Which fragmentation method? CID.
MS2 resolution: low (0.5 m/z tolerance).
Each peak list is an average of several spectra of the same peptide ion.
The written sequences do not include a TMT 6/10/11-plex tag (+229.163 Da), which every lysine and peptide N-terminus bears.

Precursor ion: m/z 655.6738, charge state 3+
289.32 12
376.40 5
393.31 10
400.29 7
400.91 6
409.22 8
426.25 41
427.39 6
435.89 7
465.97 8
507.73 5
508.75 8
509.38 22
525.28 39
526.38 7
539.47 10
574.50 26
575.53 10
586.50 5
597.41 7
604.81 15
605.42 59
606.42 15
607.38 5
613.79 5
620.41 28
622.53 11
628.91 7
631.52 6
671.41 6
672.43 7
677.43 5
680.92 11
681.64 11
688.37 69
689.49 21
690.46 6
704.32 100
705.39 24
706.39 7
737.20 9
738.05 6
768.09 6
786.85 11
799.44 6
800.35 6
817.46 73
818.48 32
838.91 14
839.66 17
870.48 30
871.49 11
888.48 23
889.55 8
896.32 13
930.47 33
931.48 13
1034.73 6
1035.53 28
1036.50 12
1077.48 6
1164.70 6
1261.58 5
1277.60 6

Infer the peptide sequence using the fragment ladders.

The precursor has m/z 655.6738 and charge 3+, which gives a neutral mass of 1964.000 Da.

y ladder, starting at 19.018 for water plus a proton, read from the C-terminus:
y2 289.32: +270.30 = perhaps N + R (order unknown)
y3 426.25: +136.93 = H
y4 525.28: +99.03 = V
y5 688.37: +163.09 = Y
y6 817.46: +129.09 = E
y7 930.47: +113.01 = L/I
y8 1077.48: +147.01 = F
y9 1164.70: +87.22 = S
y10 1261.58: +96.88 = P
Final y -> MH+: 703.43 = a gap (residues unknown)

b series, N-terminal residue first, counted from a proton (1.007):
b1 393.31: +392.30 = Y with the terminal +229.16
b3 605.42: +212.11 = perhaps D + P, or L/I + V (order unknown)
b4 704.32: +98.90 = V
b6 888.48: +184.16 = perhaps A + L/I, or P + S (order unknown)
b7 1035.53: +147.05 = F
b9 1277.60: +242.07 = perhaps E + L/I, or N + Q (order unknown)

That gives Y<gap 212.11>VPSFLEYVH<gap 270.30>; these steps do not settle the rest. Leu and Ile weigh the same, so both are written L.

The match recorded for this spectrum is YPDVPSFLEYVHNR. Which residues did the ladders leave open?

PD accounts for the 212.11 gap (calc. 212.080).
NR accounts for the 270.30 gap (calc. 270.144).
Peptide mass: 1964.000 Da (calculated).

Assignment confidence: near certain, 99%
Peaks accounted for:
* 289.32 = y(2)
* 393.31 = b(1)
* 409.22 = y(3)-NH3 or y(6)++
* 426.25 = y(3)
* 427.39 = y(3) isotope
* 465.97 = y(7)++
* 509.38 = b(7)-H2O++
* 525.28 = y(4)
* 526.38 = y(4) isotope
* 539.47 = y(8)++
* 605.42 = b(3)
* 606.42 = b(3) isotope
* 622.53 = y(10)-H2O++
* 631.52 = y(10)++
* 671.41 = y(5)-NH3
* 680.92 = y(11)++
* 688.37 = y(5)
* 689.49 = y(5) isotope
* 704.32 = b(4)
* 705.39 = b(4) isotope
* 786.85 = y(13)++
* 799.44 = y(6)-H2O
* 817.46 = y(6)
* 818.48 = y(6) isotope
* 838.91 = b(12)++
* 870.48 = b(6)-H2O
* 871.49 = b(6)-H2O isotope
* 888.48 = b(6)
* 889.55 = b(6) isotope
* 896.32 = b(13)++
* 930.47 = y(7)
* 931.48 = y(7) isotope
* 1035.53 = b(7)
* 1036.50 = b(7) isotope
* 1077.48 = y(8)
* 1164.70 = y(9)
* 1261.58 = y(10)
* 1277.60 = b(9)